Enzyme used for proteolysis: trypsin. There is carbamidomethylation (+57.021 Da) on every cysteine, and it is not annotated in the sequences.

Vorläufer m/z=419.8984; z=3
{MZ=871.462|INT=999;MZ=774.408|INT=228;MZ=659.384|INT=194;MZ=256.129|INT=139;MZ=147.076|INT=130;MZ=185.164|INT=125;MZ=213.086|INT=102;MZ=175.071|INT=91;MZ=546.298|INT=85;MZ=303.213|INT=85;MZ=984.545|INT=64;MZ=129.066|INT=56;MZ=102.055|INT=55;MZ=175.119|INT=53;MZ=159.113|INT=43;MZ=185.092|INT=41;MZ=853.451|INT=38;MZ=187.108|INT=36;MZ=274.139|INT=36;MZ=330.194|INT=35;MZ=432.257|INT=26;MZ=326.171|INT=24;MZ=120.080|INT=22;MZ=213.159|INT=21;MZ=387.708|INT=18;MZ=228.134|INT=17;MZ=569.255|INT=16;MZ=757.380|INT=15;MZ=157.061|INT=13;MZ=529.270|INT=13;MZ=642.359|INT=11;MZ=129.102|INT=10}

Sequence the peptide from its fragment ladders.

Precursor m/z 419.8984, charge 3+, neutral mass 1256.673 Da.

y ions, from the C-terminus, starting at water plus a proton (19.018):
y1 175.119: +156.101 = R
y2 303.213: +128.094 = K
y3 432.257: +129.044 = E
y4 546.298: +114.041 = N
y5 659.384: +113.086 = L/I
y6 774.408: +115.024 = D
y7 871.462: +97.054 = P
y8 984.545: +113.083 = L/I
Between the last y ion and the whole peptide (MH+): 273.14 = a gap, left open

b series (read from the N-terminus; start 1.007, a proton):
b2 175.071: +174.064 = a gap consistent with S + S
b3 274.139: +99.068 = V

Putting the steps together: [174.064 Da]VLPDLNEKR. This is not a full sequence. Leu and Ile weigh the same, so both are written L.

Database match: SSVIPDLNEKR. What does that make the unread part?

The gap of 174.064 is SS, calculated 174.064.
Its calculated mass is 1256.672 Da, and the precursor gives 1256.673.

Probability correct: 0.99
Ion assignments:
| m/z | ion |
|---|---|
| 102.055 | E immonium |
| 147.076 | a2 |
| 157.061 | b2-H2O |
| 159.113 | int SV-CO |
| 175.071 | b2 |
| 175.119 | y1 |
| 185.092 | int PD-CO |
| 185.164 | int VI-CO |
| 187.108 | int SV |
| 213.086 | int PD |
| 213.159 | int VI |
| 228.134 | int LN |
| 256.129 | b3-H2O |
| 274.139 | b3 |
| 303.213 | y2 |
| 326.171 | int IPD |
| 330.194 | y5^2+ |
| 387.708 | y6^2+ |
| 432.257 | y3 |
| 529.270 | y4-NH3 |
| 546.298 | y4 |
| 569.255 | int PDLNE |
| 642.359 | y5-NH3 |
| 659.384 | y5 |
| 757.380 | y6-NH3 |
| 774.408 | y6 |
| 853.451 | y7-H2O |
| 871.462 | y7 |
| 984.545 | y8 |